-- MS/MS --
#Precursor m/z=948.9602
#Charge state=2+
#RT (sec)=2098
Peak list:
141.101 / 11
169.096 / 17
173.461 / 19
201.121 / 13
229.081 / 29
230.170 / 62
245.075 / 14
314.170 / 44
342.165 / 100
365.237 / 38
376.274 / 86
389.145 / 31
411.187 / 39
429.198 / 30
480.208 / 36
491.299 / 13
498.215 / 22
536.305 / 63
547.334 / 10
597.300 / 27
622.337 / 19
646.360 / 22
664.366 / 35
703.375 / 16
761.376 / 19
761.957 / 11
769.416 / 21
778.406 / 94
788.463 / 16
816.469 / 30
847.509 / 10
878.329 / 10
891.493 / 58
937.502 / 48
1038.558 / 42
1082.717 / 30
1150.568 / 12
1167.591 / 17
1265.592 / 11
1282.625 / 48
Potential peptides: {"[Acetyl]-ADLSSVDEFLNQC[Carbamidomethyl]K[TMT6plex]": "high, 99%"}
Formula: C78[13C]4H130N19[15N]O29S
Error: -4.2 ppm
Explained intensity: 66%
Measured neutral mass: 1895.906 Da
Residues the ladder does not order: A1-D2, S5-V6
Ions assigned:
201.121  int LS
229.081  b(2)
230.170  tag ion
245.075  int DE
314.170  a(3)
342.165  b(3)
376.274  y(1)
411.187  b(4)-H2O
429.198  b(4)
498.215  b(5)-H2O
536.305  y(2)
664.366  y(3)
761.376  y(4)-NH3
778.406  y(4)
891.493  y(5)
1038.558  y(6)
1150.568  y(7)-NH3
1167.591  y(7)
1265.592  y(8)-NH3
1282.625  y(8)

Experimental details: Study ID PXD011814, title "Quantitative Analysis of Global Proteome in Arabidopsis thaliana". Sample origin: Arabidopsis thaliana. Sample conditions: material: seedling. Cleaved with trypsin. MS/MS on Q Exactive, fragmentation by HCD.